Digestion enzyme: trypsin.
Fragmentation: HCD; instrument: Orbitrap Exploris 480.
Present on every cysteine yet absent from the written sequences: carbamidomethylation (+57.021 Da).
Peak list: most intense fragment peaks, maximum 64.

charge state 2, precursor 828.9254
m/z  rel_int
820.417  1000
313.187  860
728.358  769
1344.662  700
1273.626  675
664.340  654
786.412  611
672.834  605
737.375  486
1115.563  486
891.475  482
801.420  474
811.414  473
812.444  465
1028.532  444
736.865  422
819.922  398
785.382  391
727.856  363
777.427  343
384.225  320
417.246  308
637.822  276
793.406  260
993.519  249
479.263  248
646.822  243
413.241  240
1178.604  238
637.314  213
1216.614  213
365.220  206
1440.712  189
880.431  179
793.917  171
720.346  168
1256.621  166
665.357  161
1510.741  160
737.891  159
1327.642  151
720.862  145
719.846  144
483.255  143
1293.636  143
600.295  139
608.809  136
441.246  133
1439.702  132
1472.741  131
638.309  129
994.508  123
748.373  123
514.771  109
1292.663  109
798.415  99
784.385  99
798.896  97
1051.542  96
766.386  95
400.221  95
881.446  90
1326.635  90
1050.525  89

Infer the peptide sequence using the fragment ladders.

From precursor m/z 828.9254 and charge 2+, the neutral mass comes to 1655.836 Da.

Start at 19.018 (water plus a proton) and follow the y series from the C-terminus:
y(n) 365.220: +346.202 = a gap, left open
y(n) 479.263: +114.043 = N
y(n) 664.340: +185.077 = a mass that would fit A + N, or G + Q
y(n) 777.427: +113.087 = L/I
y(n) 891.475: +114.048 = N
y(n) 1028.532: +137.057 = H
y(n) 1115.563: +87.031 = S
y(n) 1216.614: +101.051 = T
y(n) 1273.626: +57.012 = G
y(n) 1344.662: +71.036 = A
Going from the last y ion to the whole peptide (MH+): 312.18 = a gap, left open

Stepping through the b ions from the N-terminus, beginning from a proton (1.007):
b(n) 313.187: +312.180 = a gap, left open
b(n) 384.225: +71.038 = A
b(n) 441.246: +57.021 = G
b(n) 766.386: +325.140 = a gap, left open
b(n) 880.431: +114.045 = N
b(n) 993.519: +113.088 = L/I
b(n) 1050.525: +57.006 = G
b(n) 1439.702: +389.177 = a gap, left open
b(n) 1510.741: +71.039 = A
MH+ less water exceeds the last b ion by 128.09, corresponding to K

From b 1050.525, y 479.263 and the neutral mass: 128.06 = Q
From b 1439.702, y 365.220 and the neutral mass: 147.07 = F

Putting the steps together: (312.180 Da)AGTSHNLGQNFAK. This is not a full sequence. Read L as L or I.

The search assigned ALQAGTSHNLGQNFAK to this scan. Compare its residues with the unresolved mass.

312.180 = ALQ (calculated 312.180)
Calculated mass 1655.838 Da; observed 1655.836 Da.

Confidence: 99%
Fragment ions:
313.187  b3+
365.220  y3+
384.225  b4+
441.246  b5+
479.263  y4+
514.771  y9++
600.295  y11-NH3++
608.809  y11++
637.314  y12++
637.822  b13-H2O++
638.309  b13-NH3++
646.822  b13++
664.340  y6+
672.834  y13++
720.346  b14++
727.856  y14-H2O++
728.358  y14-NH3++
736.865  y14++
748.373  b8-H2O+
766.386  b8+
777.427  y7+
793.406  y15++
819.922  precursor-H2O++
820.417  precursor-NH3++
880.431  b9+
891.475  y8+
993.519  b10+
1028.532  y9+
1050.525  b11+
1115.563  y10+
1178.604  b12+
1216.614  y11+
1256.621  y12-NH3+
1273.626  y12+
1326.635  y13-H2O+
1327.642  y13-NH3+
1344.662  y13+
1439.702  b14+
1440.712  b14+ isotope
1472.741  y14+
1510.741  b15+